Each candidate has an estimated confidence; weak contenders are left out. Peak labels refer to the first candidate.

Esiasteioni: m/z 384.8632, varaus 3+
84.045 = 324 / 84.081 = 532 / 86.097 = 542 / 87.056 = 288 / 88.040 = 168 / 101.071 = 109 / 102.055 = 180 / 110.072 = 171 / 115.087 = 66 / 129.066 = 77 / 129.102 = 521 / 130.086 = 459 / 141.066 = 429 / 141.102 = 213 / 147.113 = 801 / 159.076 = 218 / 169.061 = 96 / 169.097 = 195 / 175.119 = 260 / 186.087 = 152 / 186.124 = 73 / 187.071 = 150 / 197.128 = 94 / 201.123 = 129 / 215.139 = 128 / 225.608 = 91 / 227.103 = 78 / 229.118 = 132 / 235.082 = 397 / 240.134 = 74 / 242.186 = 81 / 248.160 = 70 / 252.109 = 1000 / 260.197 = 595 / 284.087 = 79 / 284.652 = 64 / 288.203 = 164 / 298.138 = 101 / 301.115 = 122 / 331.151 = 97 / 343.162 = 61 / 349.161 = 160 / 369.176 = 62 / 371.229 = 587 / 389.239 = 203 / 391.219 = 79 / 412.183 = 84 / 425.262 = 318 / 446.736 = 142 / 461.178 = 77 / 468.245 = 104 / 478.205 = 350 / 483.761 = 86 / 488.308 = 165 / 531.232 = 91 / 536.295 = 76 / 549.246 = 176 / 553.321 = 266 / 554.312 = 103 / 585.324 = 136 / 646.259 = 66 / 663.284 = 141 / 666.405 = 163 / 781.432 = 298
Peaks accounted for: 84.05 (imm. Q-NH3), 86.10 (imm. L/I), 88.04 (imm. D), 101.07 (imm. Q), 110.07 (imm. H), 159.08 (a2), 169.06 (b2-H2O), 175.12 (y1), 187.07 (b2), 288.20 (y2), 301.12 (internal-DGQ), 391.22 (y6++), 425.26 (y3), 446.74 (y7-NH3++), 483.76 (y8++), 536.30 (y4-NH3), 553.32 (y4), 666.41 (y5), 781.43 (y6)
Potential peptides: {"ADGQDLQHIR": "high"}
Modified residues: none; Molecular formula: C47H77N17O17; Monoisotopic mass: 1151.5683 Da; Precursor error: -0.5 ppm; Explained intensity: 28%; Cleavages seen: 7 of 9; Taxon: Segatella baroniae; Neutral mass: 1151.568 Da; Stretches of unproven order: A1-D2, G3-Q4
Probable second peptide in the scan: NHPEANVEIK (3+), giving 147.11 (y1), 252.11 (b2), 260.20 (y2), 349.16 (b3), 389.24 (y3), 478.21 (b4), 488.31 (y4), 663.28 (b6)

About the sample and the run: The sample was obtained from Segatella baroniae B14. The sample: strain: B14; material: cells; medium: M2-B. Digestion enzyme: trypsin. Fragment spectra were generated by HCD and measured on Q Exactive HF.